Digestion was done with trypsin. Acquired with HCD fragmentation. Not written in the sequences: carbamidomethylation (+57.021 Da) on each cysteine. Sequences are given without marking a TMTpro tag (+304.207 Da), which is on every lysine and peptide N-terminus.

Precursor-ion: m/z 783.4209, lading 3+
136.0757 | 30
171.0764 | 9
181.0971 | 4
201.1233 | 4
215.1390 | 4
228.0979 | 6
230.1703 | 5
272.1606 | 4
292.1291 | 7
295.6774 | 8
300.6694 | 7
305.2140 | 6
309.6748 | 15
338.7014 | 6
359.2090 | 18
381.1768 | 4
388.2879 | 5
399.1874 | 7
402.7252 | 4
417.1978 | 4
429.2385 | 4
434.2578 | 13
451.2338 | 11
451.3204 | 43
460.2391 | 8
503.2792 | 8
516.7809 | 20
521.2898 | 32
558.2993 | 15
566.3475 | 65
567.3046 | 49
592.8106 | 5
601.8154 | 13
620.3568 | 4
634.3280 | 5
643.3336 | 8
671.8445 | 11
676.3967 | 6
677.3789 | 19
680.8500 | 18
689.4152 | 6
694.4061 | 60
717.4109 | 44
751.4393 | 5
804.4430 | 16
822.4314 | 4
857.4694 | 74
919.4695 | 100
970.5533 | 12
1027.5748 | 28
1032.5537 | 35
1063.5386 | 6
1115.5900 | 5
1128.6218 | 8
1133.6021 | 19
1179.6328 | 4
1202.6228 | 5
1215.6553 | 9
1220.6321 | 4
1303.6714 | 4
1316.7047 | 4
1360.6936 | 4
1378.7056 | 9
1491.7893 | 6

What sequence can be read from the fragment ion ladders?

Since the precursor at m/z 783.4209 has charge 3+, its neutral mass is 2347.241 Da.

The y series goes from the C-terminus, and its starting value is water plus a proton (19.018):
y1 451.3204: +432.3026 = K(+304.21)
y2 566.3475: +115.0271 = D
y3 694.4061: +128.0586 = Q
y4 857.4694: +163.0633 = Y
y5 970.5533: +113.0839 = L/I
y6 1027.5748: +57.0215 = G
y7 1128.6218: +101.0470 = T
y8 1215.6553: +87.0335 = S
y9 1316.7047: +101.0494 = T
Last y -> MH+ (whole peptide): 1031.54 = a gap, left open

b series, read from the N-terminus, starting from a proton (1.007):
b1 434.2578: +433.2505 = E with the terminal +304.21
b2 521.2898: +87.0320 = S
b4 717.4109: +196.1211 = possibly P + V (order not shown)
b5 804.4430: +87.0321 = S
b6 919.4695: +115.0265 = D
b7 1032.5537: +113.0842 = L/I
b8 1133.6021: +101.0484 = T
b9 1220.6321: +87.0300 = S
b11 1378.7056: +158.0735 = possibly A + S, or G + T (order not shown)
b12 1491.7893: +113.0837 = L/I

These steps get as far as ES[gap 196.1211]SDLTSTGLYQDK, leaving the gaps open. I and L are not distinguished.

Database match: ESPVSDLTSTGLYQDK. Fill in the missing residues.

- PV: calculated 196.121, observed 196.1211
The peptide's calculated mass is 2347.240 Da.

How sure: 0.99
Matched peaks: [(919.4695, "b6"), (857.4694, "y4"), (566.3475, "y2"), (694.4061, "y3"), (717.4109, "b4"), (451.3204, "y1"), (1032.5537, "b7"), (521.2898, "b2"), (136.0757, "imm(Y)"), (1027.5748, "y6"), (677.3789, "y3-NH3"), (1133.6021, "b8"), (804.4430, "b5"), (434.2578, "b1"), (970.5533, "y5"), (1378.7056, "b11"), (1215.6553, "y8"), (1128.6218, "y7"), (503.2792, "b2-H2O"), (292.1291, "internal YQ"), (399.1874, "internal PVSD"), (1491.7893, "b12"), (338.7014, "y3-H2O^2"), (676.3967, "y3-H2O"), (305.2140, "cleaved tag"), (689.4152, "a4"), (1202.6228, "b9-H2O"), (1115.5900, "b8-H2O"), (1220.6321, "b9"), (1316.7047, "y9"), (215.1390, "internal LT"), (429.2385, "y4^2"), (1360.6936, "b11-H2O"), (417.1978, "internal SDLT"), (1303.6714, "b10-H2O"), (272.1606, "internal TGL")]